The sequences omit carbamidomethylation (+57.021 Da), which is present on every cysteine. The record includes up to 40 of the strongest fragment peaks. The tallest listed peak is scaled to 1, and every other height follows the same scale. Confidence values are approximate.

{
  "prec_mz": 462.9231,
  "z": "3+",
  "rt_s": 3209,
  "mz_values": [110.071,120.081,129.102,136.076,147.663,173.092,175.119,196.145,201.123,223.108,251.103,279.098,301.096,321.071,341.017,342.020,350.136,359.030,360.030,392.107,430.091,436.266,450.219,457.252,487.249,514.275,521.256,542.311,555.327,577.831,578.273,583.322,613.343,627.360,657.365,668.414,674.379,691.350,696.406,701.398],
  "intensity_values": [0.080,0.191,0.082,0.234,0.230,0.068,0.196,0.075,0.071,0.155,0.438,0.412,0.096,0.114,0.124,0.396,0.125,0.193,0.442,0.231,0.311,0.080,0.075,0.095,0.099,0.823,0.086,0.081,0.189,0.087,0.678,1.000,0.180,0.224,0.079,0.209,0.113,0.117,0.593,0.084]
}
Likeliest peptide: RVPTELIGAM(ox)QR
Chance of being right: 99%
Mods: oxidation on M10
Calculated mass: 1385.7449 Da
Intensity explained: 50%
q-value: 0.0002
Protein: Glutamate--cysteine ligase EgtA (egtA, P9WPK7)
Position in protein: 385-396
Taxon: Mycobacterium tuberculosis
Order taken from the database: R1-E5, M10-Q11
Ion assignments:
175.119,y1
450.219,y3
521.256,y4
578.273,y5
691.350,y6
583.322,b5
696.406,b6
514.275,y5-CH4SO
627.360,y6-CH4SO
120.081,b2-NH3 2+
436.266,b4-H2O
555.327,a5
668.414,a6
457.252,parent-NH3 3+

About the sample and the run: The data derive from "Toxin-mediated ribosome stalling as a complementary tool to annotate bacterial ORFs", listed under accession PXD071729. Sample from Mycobacterium tuberculosis H37Rv. Cleavage enzyme: trypsin. Acquired on Orbitrap Eclipse.